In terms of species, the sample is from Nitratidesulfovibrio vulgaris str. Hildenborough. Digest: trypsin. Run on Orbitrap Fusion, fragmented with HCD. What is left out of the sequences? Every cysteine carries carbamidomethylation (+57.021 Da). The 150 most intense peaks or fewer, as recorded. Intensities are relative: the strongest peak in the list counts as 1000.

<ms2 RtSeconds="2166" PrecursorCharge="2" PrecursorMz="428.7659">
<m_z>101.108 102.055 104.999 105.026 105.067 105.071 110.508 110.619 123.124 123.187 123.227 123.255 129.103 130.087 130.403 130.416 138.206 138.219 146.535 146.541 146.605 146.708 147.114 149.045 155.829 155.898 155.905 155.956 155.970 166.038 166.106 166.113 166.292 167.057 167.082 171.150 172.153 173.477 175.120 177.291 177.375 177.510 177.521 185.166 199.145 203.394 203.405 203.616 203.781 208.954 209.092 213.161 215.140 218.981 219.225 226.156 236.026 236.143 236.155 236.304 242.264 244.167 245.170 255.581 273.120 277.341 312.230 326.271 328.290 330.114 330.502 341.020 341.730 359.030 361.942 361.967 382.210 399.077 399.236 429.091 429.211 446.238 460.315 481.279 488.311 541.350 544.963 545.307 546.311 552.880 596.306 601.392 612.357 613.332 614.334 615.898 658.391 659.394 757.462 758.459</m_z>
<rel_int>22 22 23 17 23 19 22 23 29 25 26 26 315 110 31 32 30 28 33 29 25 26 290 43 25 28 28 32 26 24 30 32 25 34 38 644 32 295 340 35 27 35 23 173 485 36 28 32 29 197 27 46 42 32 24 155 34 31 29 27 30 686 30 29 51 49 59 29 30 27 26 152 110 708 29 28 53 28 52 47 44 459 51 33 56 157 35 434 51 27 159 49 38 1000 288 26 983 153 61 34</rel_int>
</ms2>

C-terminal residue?
Arginine, written R.

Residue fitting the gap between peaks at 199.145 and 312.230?
Here the gap is 113.085, a match for leucine or isoleucine (L/I) with its residue mass of 113.084.

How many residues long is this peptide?
Length: 8 residues.

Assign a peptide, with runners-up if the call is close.
VVLVGVDR
Chance of being right: 0.99
Alternatives: none close

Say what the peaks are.
658.391,y6
171.150,a2
199.145,b2
446.238,y4
545.307,y5
175.120,y1
659.394,y6 isotope
757.462,y7
312.230,b3
546.311,y5 isotope
273.120,y2-NH3
758.459,y7 isotope
172.153,a2 isotope

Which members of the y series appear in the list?
y1, y4, y5, y6 and y7.